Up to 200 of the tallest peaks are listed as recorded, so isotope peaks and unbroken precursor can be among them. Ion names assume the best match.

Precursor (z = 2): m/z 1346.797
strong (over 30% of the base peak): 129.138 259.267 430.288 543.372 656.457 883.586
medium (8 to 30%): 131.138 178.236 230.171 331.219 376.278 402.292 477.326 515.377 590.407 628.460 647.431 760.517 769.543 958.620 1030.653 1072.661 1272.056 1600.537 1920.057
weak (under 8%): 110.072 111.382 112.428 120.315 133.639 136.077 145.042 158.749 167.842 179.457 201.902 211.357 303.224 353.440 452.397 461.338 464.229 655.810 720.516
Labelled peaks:
m/z 376.28: y1 +K[+229.1629]
m/z 477.33: y2 +T
m/z 590.41: y3 +I
m/z 647.43: y4 +G
m/z 760.52: y5 +L
m/z 958.62: y7 +PT
m/z 1072.66: y8 +N
m/z 331.22: b1 +[+229.1629]-T
m/z 430.29: b2 +V
m/z 543.37: b3 +L
m/z 656.46: b4 +I
m/z 769.54: b5 +L
m/z 883.59: b6 +N
m/z 1030.65: b7 +F
m/z 303.22: a1
m/z 402.29: a2
m/z 515.38: a3
m/z 628.46: a4
m/z 110.07: immonium H
m/z 230.17: intact tag
m/z 129.14: tag reporter
m/z 131.14: tag reporter
Ranked matches:
* [+229.1629]-TVLILNFPAEGHVNPTLGITK[+229.1629] (confident)
Modifications: a TMT 6/10/11-plex tag on the N-terminus and a TMT 6/10/11-plex tag on K21
Formula: C119[13C]8H208N28[15N]2O33
Calculated monoisotopic mass: 2691.5729 Da
Explained intensity: 69%
Protein match: Uncharacterized UDP-glucosyltransferase YdhE (ydhE, O05496)
Protein positions: 3-23
Organism: Bacillus subtilis
Observed mass: 2691.579 Da

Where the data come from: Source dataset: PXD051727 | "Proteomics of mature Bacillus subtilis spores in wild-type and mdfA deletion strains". Source organism: Bacillus subtilis PY79. Sample details: strain: PY79; material: mature spores; extract: high pH reversed-phase peptide fraction; fraction: 8. Proteolytic enzyme: trypsin. MS/MS acquired on Orbitrap Fusion.